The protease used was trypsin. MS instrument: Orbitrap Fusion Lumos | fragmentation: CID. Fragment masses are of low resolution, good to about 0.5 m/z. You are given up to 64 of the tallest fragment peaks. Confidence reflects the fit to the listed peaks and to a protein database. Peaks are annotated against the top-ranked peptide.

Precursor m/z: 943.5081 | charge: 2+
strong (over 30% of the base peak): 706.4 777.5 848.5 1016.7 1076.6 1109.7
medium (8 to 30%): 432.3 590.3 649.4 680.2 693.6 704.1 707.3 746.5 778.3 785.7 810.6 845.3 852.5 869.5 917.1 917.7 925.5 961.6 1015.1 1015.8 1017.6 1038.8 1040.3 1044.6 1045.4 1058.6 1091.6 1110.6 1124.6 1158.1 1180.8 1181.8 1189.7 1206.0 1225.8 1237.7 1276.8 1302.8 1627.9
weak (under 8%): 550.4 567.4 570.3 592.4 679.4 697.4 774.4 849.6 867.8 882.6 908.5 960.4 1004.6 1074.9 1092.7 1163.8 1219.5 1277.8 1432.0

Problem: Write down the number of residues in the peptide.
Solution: A total of 18 residues.

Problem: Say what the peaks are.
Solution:
y8	777.5
y7	706.4
y11	1076.6
b10	1109.7
y9	848.5
y13	1302.8
b11	1180.8
y6	649.4
y12	1189.7
b10-18	1091.6
b10+i	1110.6
b9	1038.8
b11+i	1181.8
b12	1237.7
b7	810.6
b13-18	1276.8
y8+i	778.3
y7+i	707.3
y10	961.6
b8	925.5
y11-18	1058.6
y4	432.3
y5	592.4
b11-17	1163.8
b6	697.4
b8-17	908.5
b6-18	679.4
y9+i	849.6
b5-17	567.4

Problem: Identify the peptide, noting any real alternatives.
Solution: DLLNQLLDLAAGGC(+57.02)ATLK, probability 0.99

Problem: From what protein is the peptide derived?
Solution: Ribonuclease PH (rph, U1F935), residues 227 to 244.

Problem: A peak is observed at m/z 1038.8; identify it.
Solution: The peak at m/z 1038.8 belongs to b9, i.e. the first 9 residues (DLLNQLLDL), charge 1+.

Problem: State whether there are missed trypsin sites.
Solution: None present.